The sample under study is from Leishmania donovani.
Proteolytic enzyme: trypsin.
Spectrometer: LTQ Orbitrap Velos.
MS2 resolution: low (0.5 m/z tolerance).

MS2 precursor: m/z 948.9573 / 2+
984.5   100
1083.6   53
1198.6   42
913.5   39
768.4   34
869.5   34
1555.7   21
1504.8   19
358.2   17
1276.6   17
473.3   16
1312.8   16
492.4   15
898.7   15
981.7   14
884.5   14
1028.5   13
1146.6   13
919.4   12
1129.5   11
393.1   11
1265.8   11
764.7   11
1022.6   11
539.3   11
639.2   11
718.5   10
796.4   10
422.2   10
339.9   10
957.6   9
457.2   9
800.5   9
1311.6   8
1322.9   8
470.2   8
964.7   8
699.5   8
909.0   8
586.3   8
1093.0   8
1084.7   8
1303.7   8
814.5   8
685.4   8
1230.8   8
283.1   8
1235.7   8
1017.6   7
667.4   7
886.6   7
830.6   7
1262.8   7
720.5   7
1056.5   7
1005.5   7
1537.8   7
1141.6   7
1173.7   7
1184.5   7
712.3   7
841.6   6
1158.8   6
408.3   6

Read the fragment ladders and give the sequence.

Precursor m/z 948.9573 at 2+ works out to 1895.900 Da neutral mass.

For the y series, read from the C-terminus and start from water plus a proton (19.018):
y ion 393.1: +374.1 = a gap, not read here
y ion 492.4: +99.3 = V
y ion 768.4: +276.0 = perhaps E + F, or E + M(+15.99), or L/I + Y (order unknown)
y ion 869.5: +101.1 = T
y ion 984.5: +115.0 = D
y ion 1083.6: +99.1 = V
y ion 1198.6: +115.0 = D
y ion 1311.6: +113.0 = L/I
y ion 1555.7: +244.1 = perhaps D + E, or F + P, or L/I + M, or M(+15.99) + P (order unknown)
Difference between MH+ and the last y ion: 341.2 = a gap, not read here

The b ladder begins at 1.007 (a proton) and is read from the N-terminus:
b ion 457.2: +456.2 = a gap, not read here
b ion 586.3: +129.1 = E
b ion 699.5: +113.2 = L/I
b ion 814.5: +115.0 = D
b ion 913.5: +99.0 = V
b ion 1028.5: +115.0 = D
b ion 1129.5: +101.0 = T
b ion 1276.6: +147.1 = F
b ion 1504.8: +228.2 = perhaps D + L/I, or E + V, or M + P, or N + N (order unknown)
How far from the last b ion to MH+ minus water? 374.1 = a gap, not read here

Given the precursor mass, the b ion at 457.2 and the y ion at 1555.7 break bonds that are 115.0 apart: D
Given the precursor mass, the b ion at 1276.6 and the y ion at 492.4 break bonds that are 128.9 apart: E

The steps fix {341.2}DELDVDTFEV{374.1}, where a mass stands for residues that they leave open. I and L are not distinguished.

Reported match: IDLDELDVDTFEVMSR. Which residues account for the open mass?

IDL accounts for the 341.2 gap (calc. 341.195).
MSR accounts for the 374.1 gap (calc. 374.174).
The peptide's calculated mass is 1895.882 Da.

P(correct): 0.99
Marked peaks:
984.5  y8
1083.6  y9
1198.6  y10
913.5  b8
768.4  y6
869.5  y7
1555.7  y13
1504.8  b13
1276.6  b11
492.4  y4
1028.5  b9
1129.5  b10
393.1  y3
796.4  b7-H2O
457.2  b4
1311.6  y11
699.5  b6
586.3  b5
1084.7  y9 isotope
814.5  b7
1537.8  y13-H2O